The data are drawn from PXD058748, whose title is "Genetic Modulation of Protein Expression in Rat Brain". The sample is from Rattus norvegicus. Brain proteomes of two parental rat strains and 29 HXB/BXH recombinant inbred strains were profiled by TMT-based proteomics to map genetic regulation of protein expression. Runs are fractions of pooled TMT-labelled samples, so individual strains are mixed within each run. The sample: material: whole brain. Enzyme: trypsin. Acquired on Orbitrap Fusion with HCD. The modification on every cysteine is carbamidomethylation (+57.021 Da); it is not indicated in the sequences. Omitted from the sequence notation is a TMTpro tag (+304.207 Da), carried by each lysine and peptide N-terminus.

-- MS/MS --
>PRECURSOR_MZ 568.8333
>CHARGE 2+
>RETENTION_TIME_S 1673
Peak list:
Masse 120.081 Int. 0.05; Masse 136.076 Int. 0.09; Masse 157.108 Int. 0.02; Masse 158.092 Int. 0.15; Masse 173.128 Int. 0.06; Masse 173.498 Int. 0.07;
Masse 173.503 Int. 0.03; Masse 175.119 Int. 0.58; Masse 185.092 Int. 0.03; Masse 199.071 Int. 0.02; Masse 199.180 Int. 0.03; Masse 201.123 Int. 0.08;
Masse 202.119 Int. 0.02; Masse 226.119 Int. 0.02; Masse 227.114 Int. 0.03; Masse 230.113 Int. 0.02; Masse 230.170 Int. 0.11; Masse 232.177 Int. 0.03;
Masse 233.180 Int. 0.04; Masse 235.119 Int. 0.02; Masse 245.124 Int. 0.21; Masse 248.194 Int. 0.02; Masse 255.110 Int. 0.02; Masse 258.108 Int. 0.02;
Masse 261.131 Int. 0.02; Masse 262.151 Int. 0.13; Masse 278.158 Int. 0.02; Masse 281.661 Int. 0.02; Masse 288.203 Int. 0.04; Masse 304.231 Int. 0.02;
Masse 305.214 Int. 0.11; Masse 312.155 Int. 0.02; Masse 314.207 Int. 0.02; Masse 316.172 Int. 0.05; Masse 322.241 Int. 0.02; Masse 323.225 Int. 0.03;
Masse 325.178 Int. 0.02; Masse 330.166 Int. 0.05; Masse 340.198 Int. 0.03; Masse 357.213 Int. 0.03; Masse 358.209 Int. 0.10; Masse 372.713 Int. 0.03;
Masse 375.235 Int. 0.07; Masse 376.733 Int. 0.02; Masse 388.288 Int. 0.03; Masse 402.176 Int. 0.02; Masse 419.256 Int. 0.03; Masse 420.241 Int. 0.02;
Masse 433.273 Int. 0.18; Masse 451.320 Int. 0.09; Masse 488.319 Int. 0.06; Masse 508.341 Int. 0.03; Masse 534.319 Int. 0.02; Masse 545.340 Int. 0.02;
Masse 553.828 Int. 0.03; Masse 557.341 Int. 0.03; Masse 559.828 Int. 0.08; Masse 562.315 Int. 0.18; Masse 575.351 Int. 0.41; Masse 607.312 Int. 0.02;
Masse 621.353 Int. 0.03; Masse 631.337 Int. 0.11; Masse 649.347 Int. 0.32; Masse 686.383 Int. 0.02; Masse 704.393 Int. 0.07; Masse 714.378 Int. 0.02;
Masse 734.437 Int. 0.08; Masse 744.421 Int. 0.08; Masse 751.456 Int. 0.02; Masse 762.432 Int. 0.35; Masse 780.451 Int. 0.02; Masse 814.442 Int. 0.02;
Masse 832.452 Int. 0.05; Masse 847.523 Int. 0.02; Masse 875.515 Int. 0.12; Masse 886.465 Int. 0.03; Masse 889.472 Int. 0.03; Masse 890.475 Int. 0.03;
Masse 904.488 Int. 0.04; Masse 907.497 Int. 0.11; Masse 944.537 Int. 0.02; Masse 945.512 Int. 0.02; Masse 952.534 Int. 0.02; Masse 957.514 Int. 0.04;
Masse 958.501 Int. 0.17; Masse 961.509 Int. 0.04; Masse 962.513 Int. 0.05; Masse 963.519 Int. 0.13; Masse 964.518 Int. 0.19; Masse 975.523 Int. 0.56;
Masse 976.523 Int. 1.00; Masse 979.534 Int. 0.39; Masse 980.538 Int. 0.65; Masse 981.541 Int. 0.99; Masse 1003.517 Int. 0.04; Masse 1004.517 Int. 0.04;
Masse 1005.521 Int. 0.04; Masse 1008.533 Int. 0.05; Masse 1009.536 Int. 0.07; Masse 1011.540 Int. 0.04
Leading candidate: QESLLSR
Match probability: 95%
Other possibilities: QESILSR (prob. 5%)
I/L variants: identical fragment masses.
Calculated mass: 1135.6522 Da; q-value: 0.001; Observed mass: 1135.652 Da; Order not fixed by the main ion series: none
Matched peaks for the leading candidate: {"175.119": "y1", "262.151": "y2", "375.235": "y3", "488.319": "y4", "575.351": "y5", "704.393": "y6", "433.273": "b1", "562.315": "b2", "649.347": "b3", "762.432": "b4", "875.515": "b5", "157.108": "y1-H2O", "158.092": "y1-NH3", "245.124": "y2-NH3", "358.209": "y3-NH3", "557.341": "y5-H2O", "686.383": "y6-H2O", "631.337": "b3-H2O", "744.421": "b4-H2O", "944.537": "b6-H2O", "945.512": "b6-NH3", "534.319": "a2", "621.353": "a3", "734.437": "a4", "847.523": "a5", "559.828": "prec-H2O++", "312.155": "int. ESL-H2O", "314.207": "int. SLL", "330.166": "int. ESL", "305.214": "whole tag"}